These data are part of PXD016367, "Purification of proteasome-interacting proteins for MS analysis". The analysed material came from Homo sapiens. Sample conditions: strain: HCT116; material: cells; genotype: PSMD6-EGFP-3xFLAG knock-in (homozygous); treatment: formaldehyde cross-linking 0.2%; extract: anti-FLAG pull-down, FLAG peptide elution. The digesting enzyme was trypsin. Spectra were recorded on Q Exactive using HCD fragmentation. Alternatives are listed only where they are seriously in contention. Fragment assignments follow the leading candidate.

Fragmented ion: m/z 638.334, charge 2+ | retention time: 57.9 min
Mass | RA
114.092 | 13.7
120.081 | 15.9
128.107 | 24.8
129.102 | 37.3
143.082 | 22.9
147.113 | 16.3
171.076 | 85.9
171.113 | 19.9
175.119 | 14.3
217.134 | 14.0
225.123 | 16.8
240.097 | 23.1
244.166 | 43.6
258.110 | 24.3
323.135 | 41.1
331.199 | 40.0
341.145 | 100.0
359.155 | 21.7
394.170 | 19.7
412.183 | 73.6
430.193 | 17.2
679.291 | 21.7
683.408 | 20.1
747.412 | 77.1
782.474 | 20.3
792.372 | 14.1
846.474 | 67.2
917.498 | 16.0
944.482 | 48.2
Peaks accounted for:
m/z 129.102: y(1)-H2O
m/z 143.082: a(2)
m/z 147.113: y(1)
m/z 171.076: b(2)
m/z 171.113: int AV
m/z 240.097: b(3)-H2O
m/z 244.166: y(2)
m/z 258.110: b(3)
m/z 331.199: y(3)
m/z 341.145: b(4)-H2O
m/z 359.155: b(4)
m/z 412.183: b(5)-H2O
m/z 430.193: b(5)
m/z 683.408: y(7)-CH4SO
m/z 747.412: y(7)
m/z 782.474: y(8)-CH4SO
m/z 846.474: y(8)
Call: (+26)-SGSTAVGVM(ox)ISPK
Posterior probability: 0.85
Other contenders: anything else (0.15)
Modifications: an acetaldehyde adduct on the N-terminus and oxidation on M9 | Calculated monoisotopic mass: 1274.6540 Da | Explained intensity: 73% | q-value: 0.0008 | Protein match: Protein phosphatase 1B (PPM1B, O75688) | Protein positions: 130-142 | Residues the ladder does not order: S1-G2, G7-I10